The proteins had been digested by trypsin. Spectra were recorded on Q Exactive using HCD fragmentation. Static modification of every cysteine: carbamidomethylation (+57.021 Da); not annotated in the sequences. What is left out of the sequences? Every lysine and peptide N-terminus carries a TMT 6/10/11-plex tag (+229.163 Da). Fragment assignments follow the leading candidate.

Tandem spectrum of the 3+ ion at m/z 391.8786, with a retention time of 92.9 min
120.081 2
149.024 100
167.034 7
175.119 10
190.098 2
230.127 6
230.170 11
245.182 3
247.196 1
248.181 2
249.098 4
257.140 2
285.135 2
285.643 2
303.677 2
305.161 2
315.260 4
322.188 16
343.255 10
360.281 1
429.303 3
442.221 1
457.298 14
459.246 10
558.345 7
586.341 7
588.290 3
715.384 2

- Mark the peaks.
  175.119 [y1 +R], 322.188 [y2 +F], 459.246 [y3 +H], 230.127 [y3²⁺], 588.290 [y4 +E], 343.255 [b1 +L], 457.298 [b2 +N], 586.341 [b3 +E], 715.384 [b4 +E], 305.161 [y2-NH3], 442.221 [y3-NH3], 285.643 [y4-H2O²⁺], 315.260 [a1], 429.303 [a2], 558.345 [a3], 257.140 [int(HF-CO)], 285.135 [int(HF)], 120.081 [F immonium], 230.170 [cleaved tag]

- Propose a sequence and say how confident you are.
  LNEEHFR - very strong

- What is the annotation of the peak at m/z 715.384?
  Assignment for m/z 715.384: b4, i.e. the first 4 residues (LNEE), charge 1+.

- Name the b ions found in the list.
  b1, b2, b3 and b4.

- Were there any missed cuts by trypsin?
  None present.